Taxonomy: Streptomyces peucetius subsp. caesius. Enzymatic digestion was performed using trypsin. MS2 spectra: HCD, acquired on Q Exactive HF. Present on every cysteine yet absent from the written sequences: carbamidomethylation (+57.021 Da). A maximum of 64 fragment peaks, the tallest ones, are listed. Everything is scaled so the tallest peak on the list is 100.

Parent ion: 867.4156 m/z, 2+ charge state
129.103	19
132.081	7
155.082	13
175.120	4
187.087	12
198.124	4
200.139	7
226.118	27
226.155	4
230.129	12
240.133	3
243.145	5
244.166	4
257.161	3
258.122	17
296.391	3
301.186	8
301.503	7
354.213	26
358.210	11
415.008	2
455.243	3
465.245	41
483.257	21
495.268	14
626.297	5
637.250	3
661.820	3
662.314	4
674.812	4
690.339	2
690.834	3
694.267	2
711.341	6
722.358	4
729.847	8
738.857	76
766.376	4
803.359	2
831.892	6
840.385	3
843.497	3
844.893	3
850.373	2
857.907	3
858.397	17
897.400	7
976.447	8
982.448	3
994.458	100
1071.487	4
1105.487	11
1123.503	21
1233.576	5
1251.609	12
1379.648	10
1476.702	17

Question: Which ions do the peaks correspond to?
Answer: 994.458 (y10+), 738.857 (y15++), 226.118 (internal-PGA), 354.213 (internal-PGAK), 1123.503 (y11+), 483.257 (internal-PGAKE), 129.103 (y1-H2O+), 1476.702 (y15+), 858.397 (precursor-H2O++), 258.122 (b2+), 495.268 (y5+), 155.082 (internal-PG), 230.129 (a2+), 1251.609 (y12+), 1105.487 (y11-H2O+), 358.210 (y4+), 1379.648 (y14+), 976.447 (y10-H2O+), 301.186 (y3+), 729.847 (y15-H2O++), 200.139 (internal-AK), 897.400 (y9+), 711.341 (y7+), 831.892 (y16++), 1233.576 (y12-H2O+), 626.297 (y12++), 226.155 (y2-H2O+), 722.358 (b7-H2O+), 244.166 (y2+), 257.161 (internal-GAK), 840.385 (y8+), 661.820 (y13++), 690.834 (y14++ M+1), 690.339 (y14++)

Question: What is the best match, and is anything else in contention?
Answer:
1. AWPGAKEPGESEHGGPK - 0.99

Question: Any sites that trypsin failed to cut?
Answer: 1, after K6.

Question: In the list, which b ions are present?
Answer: b2.

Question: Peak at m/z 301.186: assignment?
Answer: mz=301.186; ion=y3+; description=the last 3 residues (GPK), charge 1+

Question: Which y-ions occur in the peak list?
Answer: y2, y3, y4, y5, y7, y8, y9, y10, y11, y12, y13, y14, y15 and y16.